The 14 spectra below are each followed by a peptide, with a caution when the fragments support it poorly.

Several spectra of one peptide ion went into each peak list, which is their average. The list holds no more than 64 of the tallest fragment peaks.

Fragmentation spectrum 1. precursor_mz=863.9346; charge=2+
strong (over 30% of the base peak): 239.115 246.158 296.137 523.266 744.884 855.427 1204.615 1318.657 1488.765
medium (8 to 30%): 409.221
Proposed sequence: THGLNPNNLNKYDAR
Estimated confidence: 90%
Other candidates: n/a
Elemental formula: C73H115N25O24
Organism: Escherichia coli
Peak identities:
y2 +AR: 246.158
y10: 1204.615
y11 +N: 1318.657
y13 +GL: 1488.765
y13++: 744.884
b2 +TH: 239.115
b3 +G: 296.137
b4 +L: 409.221
b5 +N: 523.266
parent-NH3++: 855.427

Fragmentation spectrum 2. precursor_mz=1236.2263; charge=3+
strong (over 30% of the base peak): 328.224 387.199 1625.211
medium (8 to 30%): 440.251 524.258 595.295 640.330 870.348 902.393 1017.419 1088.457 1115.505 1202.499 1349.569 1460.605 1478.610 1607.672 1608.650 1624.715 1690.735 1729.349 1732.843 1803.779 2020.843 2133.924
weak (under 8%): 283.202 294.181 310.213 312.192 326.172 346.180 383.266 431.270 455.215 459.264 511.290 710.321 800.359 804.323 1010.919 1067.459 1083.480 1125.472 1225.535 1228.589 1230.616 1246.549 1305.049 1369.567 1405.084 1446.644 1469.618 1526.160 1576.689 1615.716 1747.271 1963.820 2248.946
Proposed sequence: TILMPTLQAEC(cam)SLDLGC(cam)PVEEFNAFC(cam)DAHPDR
Estimated confidence: 99%
Other candidates: n/a
Elemental formula: C158H244N42O53S4
Organism: Escherichia coli
Peak identities:
y3 +PDR: 387.199
y4 +H: 524.258
y5 +A: 595.295
y6 +D: 710.321
y7 +C(cam): 870.348
y8 +F: 1017.419
y9 +A: 1088.457
y10 +N: 1202.499
y11 +F: 1349.569
y12 +E: 1478.610
y13 +E: 1607.672
y13++: 804.323
y15 +PV: 1803.779
y15++: 902.393
y16 +C(cam): 1963.820
y17 +G: 2020.843
y17++: 1010.919
y18 +L: 2133.924
y18++: 1067.459
y19 +D: 2248.946
y22++ +C(cam)SL: 1305.049
y23++ +E: 1369.567
y24++ +A: 1405.084
y28++: 1624.715
b3 +TIL: 328.224
b4 +M: 459.264
y12-H2O: 1460.605
y28-H2O++: 1615.716
b3-H2O: 310.213
a4: 431.270
int. PTL-H2O: 294.181
int. PTL: 312.192
int. PVE: 326.172
int. PTLQ: 440.251
int. PVEE: 455.215
int. PTLQA: 511.290
int. PTLQAE: 640.330
y13 M+1: 1608.650
y28++ M+1: 1625.211

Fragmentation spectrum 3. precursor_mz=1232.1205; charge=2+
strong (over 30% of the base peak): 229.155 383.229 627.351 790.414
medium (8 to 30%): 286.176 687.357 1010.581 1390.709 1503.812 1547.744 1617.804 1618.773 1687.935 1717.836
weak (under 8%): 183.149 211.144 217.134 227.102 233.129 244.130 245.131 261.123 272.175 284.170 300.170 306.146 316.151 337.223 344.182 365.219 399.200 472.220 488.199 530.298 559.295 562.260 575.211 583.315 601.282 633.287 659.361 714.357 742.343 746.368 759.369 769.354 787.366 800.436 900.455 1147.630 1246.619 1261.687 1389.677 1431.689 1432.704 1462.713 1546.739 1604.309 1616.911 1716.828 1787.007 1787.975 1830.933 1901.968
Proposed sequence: TDMN(deam)DVVAILENHPLLGAGFAHK
Estimated confidence: 99%
Other candidates: n/a
Elemental formula: C109H171N29O34S
Organism: Escherichia coli
Peak identities:
y2 +HK: 284.170
y5 +GFA: 559.295
y7 +GA: 687.357
y8 +L: 800.436
y10 +PL: 1010.581
y11 +H: 1147.630
y12 +N: 1261.687
y13 +E: 1390.709
y14 +L: 1503.812
y15 +I: 1616.911
y16 +A: 1687.935
y17 +V: 1787.007

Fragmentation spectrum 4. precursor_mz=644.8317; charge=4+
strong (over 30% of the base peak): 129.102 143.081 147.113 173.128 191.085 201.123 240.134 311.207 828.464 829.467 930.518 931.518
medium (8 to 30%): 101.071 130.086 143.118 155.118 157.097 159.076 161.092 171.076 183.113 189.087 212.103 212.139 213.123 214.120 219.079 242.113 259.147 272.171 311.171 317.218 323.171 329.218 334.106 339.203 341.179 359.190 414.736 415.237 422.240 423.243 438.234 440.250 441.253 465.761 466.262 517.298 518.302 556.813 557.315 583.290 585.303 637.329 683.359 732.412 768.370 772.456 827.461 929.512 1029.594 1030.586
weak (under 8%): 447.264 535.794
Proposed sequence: TSAVVEETREAVDTTSQPVATEKK
Estimated confidence: 60%
Other candidates: none of these, probability 40%
Peak identities:
y1 +K: 147.113
y7: 772.456
b2 +TS: 189.087
b4 +AV: 359.190
y1-H2O: 129.102
y1-NH3: 130.086
y10-H2O++: 535.794
b2-H2O: 171.076
b3-H2O: 242.113
b4-H2O: 341.179
b5-H2O: 440.250
a2: 161.092
immonium Q: 101.071

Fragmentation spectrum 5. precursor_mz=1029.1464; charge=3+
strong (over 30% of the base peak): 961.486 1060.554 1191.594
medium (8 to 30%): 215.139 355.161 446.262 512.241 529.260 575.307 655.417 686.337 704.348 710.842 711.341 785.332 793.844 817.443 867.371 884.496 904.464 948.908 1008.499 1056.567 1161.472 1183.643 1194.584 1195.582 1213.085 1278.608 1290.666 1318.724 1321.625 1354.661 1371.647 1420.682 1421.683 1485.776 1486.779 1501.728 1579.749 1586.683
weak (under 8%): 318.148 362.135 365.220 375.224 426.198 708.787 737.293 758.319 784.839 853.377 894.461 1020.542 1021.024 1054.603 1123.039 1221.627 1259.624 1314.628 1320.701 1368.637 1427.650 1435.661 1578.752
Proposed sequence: TLEN(deam)AMYQALSHFGTPEWNSEELAFAK
Estimated confidence: 85%
Other candidates: none of these, probability 15%
Elemental formula: C139H201N33O45S
Organism: Escherichia coli
Peak identities:
y3 +FAK: 365.220
y8: 894.461
y9 +N: 1008.499
y10 +W: 1194.584
y12 +PE: 1420.682
y12++: 710.842
y14 +GT: 1578.752
y21++: 1213.085
y22++ +M: 1278.608
y24++ +N(deam)A: 1371.647
b2 +TL: 215.139
y20-NH3++: 1123.039
y25-NH3++: 1427.650
b5-H2O: 512.241
y12++ M+1: 711.341
y10 M+1: 1195.582
y12 M+1: 1421.683
y14 M+1: 1579.749

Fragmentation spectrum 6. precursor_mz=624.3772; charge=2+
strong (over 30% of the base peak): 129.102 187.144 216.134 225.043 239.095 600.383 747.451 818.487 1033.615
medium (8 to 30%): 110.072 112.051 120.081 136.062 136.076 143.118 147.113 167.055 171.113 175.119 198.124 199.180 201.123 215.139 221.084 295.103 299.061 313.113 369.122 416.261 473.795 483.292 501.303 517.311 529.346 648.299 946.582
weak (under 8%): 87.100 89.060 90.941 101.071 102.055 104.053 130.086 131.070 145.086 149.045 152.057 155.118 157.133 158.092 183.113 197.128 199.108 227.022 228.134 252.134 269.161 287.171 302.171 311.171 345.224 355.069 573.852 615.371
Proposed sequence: TLSKAFALAGLR
Estimated confidence: 99%
Other candidates: n/a
Elemental formula: C57H98N16O15
Organism: Escherichia coli
Peak identities:
y1 +R: 175.119
y3 +GL: 345.224
y4 +A: 416.261
y5 +L: 529.346
y6 +A: 600.383
y7 +F: 747.451
y8 +A: 818.487
y9 +K: 946.582
y9++: 473.795
y10 +S: 1033.615
y10++: 517.311
y11++ +L: 573.852
b2 +TL: 215.139
b3 +S: 302.171
b5 +KA: 501.303
y1-NH3: 158.092
b2-H2O: 197.128
b5-H2O: 483.292
a2: 187.144
parent-H2O++: 615.371
int. GL-CO: 143.118
int. GL: 171.113
int. LS-H2O: 183.113
int. SK-H2O: 198.124
int. LS: 201.123
int. SK: 216.134
int. SKA-H2O: 269.161
int. SKA: 287.171
immonium F: 120.081

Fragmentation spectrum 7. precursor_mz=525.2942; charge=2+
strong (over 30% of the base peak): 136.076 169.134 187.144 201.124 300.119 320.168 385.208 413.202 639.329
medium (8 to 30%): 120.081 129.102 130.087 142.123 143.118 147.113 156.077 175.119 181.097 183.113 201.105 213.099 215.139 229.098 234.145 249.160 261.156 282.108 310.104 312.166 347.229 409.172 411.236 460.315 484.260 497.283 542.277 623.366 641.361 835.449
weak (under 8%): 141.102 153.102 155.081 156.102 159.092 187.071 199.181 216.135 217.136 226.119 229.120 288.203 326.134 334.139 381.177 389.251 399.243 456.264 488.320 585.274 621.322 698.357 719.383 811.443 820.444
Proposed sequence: TIPVPMVVGH
Estimated confidence: 99%
Other candidates: n/a
Elemental formula: C48H80N12O12S
Organism: Escherichia coli
Peak identities:
y1 +H: 156.077
y2 +G: 213.099
y3 +V: 312.166
y4 +V: 411.236
y5 +M: 542.277
y6++ +P: 320.168
y8 +PV: 835.449
b2 +TI: 215.139
a2: 187.144
int. PMVVG: 484.260
int. PVPMVV: 623.366

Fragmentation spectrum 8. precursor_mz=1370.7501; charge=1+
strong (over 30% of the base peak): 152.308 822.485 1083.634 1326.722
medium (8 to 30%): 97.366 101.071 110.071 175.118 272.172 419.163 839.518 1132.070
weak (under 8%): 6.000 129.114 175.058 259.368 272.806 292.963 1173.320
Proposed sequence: TADMIPPLLFPR
Estimated confidence: 90%
Other candidates: n/a
Elemental formula: C64H103N15O16S
Organism: Escherichia coli
Peak identities:
y1 +R: 175.118
y2 +P: 272.172
y7: 839.518
y9 +MI: 1083.634
b4: 419.163
y7-NH3: 822.485
immonium R: 129.114

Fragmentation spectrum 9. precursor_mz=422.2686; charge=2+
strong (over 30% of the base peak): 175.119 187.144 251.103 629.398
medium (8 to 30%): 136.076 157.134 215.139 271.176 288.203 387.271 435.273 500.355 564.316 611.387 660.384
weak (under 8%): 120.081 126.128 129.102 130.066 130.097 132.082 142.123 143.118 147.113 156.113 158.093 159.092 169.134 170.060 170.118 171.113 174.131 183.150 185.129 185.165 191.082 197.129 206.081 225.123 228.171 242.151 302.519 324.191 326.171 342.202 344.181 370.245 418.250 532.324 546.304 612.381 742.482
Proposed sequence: TLEIVLR
Estimated confidence: 99%
Other candidates: n/a
Elemental formula: C38H70N10O11
Organism: Escherichia coli
Peak identities:
y1 +R: 175.119
y2 +L: 288.203
y3 +V: 387.271
y4 +I: 500.355
y5 +E: 629.398
y6 +L: 742.482
b2 +TL: 215.139
b3 +E: 344.181
y1-NH3: 158.093
y2-NH3: 271.176
y3-NH3: 370.245
y5-H2O: 611.387
b2-H2O: 197.129
b3-H2O: 326.171
a2: 187.144
int. EIV-H2O: 324.191
int. EIV: 342.202
y5-H2O M+1: 612.381

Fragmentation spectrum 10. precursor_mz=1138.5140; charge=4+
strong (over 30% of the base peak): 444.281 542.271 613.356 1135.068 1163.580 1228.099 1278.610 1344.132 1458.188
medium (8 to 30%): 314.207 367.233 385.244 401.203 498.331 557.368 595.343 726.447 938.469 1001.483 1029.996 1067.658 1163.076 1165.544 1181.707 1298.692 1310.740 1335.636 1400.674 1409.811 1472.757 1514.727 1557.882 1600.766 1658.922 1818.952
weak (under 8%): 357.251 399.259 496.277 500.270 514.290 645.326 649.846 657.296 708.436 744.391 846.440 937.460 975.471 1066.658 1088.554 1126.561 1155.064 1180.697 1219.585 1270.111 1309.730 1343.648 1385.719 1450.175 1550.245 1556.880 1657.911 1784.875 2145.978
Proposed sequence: TVMSEM(ox)GYAMMGSGVASGEDRAEEAAEMAISSPLLEDIDLSGAR
Estimated confidence: 20%
Other candidates: TVMSEMGYAM(ox)MGSGVASGEDRAEEAAEMAISSPLLEDIDLSGAR, probability 15%; TVMSEMGYAMM(ox)GSGVASGEDRAEEAAEMAISSPLLEDIDLSGAR, probability 10%; TVM(ox)SEMGYAMMGSGVASGEDRAEEAAEMAISSPLLEDIDLSGAR, probability 10%; none of these, probability 45%
Localization is not certain.
Peak identities, taking the likeliest candidate:
y8: 846.440
y9 +E: 975.471
y10 +L: 1088.554
y12 +PL: 1298.692
y12++: 649.846
y13 +S: 1385.719
y14 +S: 1472.757
y28-NH3++: 1458.188

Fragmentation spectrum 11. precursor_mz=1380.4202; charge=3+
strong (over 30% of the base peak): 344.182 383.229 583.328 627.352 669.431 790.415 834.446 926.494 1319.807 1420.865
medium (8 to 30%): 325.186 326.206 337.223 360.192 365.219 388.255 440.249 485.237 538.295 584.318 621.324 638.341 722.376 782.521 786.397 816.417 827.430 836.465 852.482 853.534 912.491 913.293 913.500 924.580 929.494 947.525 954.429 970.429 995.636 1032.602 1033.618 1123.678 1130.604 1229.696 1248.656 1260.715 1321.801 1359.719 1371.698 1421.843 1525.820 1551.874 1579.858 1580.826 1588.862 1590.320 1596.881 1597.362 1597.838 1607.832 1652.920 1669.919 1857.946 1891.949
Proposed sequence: TAFSTLNVLPPAQLTNLNELGYLTM(ox)TPVQAAALPAILAGK
Estimated confidence: 85%
Other candidates: none of these, probability 15%
Elemental formula: C188H308N46O56S
Organism: Escherichia coli
Peak identities:
y4: 388.255
y7 +PAI: 669.431
y8 +L: 782.521
y9 +A: 853.534
y10 +A: 924.580
y11 +A: 995.636
y12 +Q: 1123.678
y14 +PV: 1319.807
y15 +T: 1420.865
y31++: 1596.881
b6: 621.324
b8 +NV: 834.446
b9 +L: 947.525
b8-H2O: 816.417
b9-H2O: 929.494
int. PVQ: 325.186
int. PVQAAA: 538.295
y31++ M+1: 1597.362
y31++ M+2: 1597.838

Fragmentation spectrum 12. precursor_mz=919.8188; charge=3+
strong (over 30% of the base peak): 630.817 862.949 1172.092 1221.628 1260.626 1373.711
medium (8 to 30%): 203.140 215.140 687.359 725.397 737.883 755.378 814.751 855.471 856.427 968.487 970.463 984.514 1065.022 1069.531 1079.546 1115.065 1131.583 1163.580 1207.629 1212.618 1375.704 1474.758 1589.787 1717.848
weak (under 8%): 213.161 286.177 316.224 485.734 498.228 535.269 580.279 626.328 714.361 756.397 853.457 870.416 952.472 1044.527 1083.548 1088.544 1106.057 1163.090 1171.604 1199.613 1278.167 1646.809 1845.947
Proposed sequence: TLAEGQRVEFEITN(deam)GAKGPSAANVIAL
Estimated confidence: 99%
Other candidates: n/a
Elemental formula: C120H197N33O41
Organism: Escherichia coli
Peak identities:
y2 +AL: 203.140
y3 +I: 316.224
b2 +TL: 215.140
b3 +A: 286.177
b7: 756.397
b8 +V: 855.471
b9 +E: 984.514
b10 +F: 1131.583
b11 +E: 1260.626
b11++: 630.817
b12 +I: 1373.711
b12++: 687.359
b13 +T: 1474.758
b13++: 737.883
b14 +N(deam): 1589.787
b15 +G: 1646.809
b16 +A: 1717.848
b17 +K: 1845.947
b21++: 1079.546
b22++ +A: 1115.065
b23++ +N: 1172.092
b24++ +V: 1221.628
b25++ +I: 1278.167
b22-H2O++: 1106.057
b23-H2O++: 1163.090
b23-NH3++: 1163.580
b24-H2O++: 1212.618
int. VI: 213.161

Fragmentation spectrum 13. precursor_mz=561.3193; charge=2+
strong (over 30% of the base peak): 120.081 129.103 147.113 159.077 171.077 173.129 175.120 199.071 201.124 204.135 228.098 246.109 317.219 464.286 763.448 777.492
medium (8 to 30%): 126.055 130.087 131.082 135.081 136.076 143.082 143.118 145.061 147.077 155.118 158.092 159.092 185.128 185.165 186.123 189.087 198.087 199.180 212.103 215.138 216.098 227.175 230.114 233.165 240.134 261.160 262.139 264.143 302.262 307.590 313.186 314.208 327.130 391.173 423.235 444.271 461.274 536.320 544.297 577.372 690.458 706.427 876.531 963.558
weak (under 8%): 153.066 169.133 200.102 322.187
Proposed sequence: TGSLGGILTFR
Estimated confidence: 99%
Other candidates: n/a
Elemental formula: C50H84N14O15
Organism: Escherichia coli
Peak identities:
y1 +R: 175.120
y2 +F: 322.187
y3 +T: 423.235
y4 +L: 536.320
y6 +GI: 706.427
y7 +G: 763.448
y8 +L: 876.531
y9 +S: 963.558
b2 +TG: 159.077
b3 +S: 246.109
y1-NH3: 158.092
b3-H2O: 228.098
a2: 131.082
immonium F: 120.081

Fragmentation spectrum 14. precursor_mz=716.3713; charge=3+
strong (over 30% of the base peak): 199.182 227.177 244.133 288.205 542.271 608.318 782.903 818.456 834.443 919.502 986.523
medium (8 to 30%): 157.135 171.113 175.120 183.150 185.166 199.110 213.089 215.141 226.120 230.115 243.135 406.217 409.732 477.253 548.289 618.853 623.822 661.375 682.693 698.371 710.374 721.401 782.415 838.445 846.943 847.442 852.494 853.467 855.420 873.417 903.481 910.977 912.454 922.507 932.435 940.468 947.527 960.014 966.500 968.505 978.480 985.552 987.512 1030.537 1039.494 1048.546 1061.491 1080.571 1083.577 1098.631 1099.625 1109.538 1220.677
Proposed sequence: TPQDYIGHHLNNLQLDLR
Estimated confidence: 90%
Other candidates: n/a
Elemental formula: C94H147N29O29
Organism: Escherichia coli
Peak identities:
y1 +R: 175.120
y2 +L: 288.205
y8: 985.552
y9 +L: 1098.631
y14++: 853.467
y15++ +D: 910.977
y17+++ +PQ: 682.693
b2 +TP: 199.110
y16-NH3++: 966.500
b17-NH3++: 978.480
a2: 171.113
parent-H2O+++: 710.374
y9 M+1: 1099.625
Apparently also in the isolation window: GLM(ox)AKPDGSIIETPITANFR/3 at m/z 716.38, with y5 608.318, y6 721.401, y7 818.456, b9 873.417, y8 919.502, y9 1048.546

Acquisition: The sample derives from Escherichia coli. The technique used to fragment the peptides was HCD.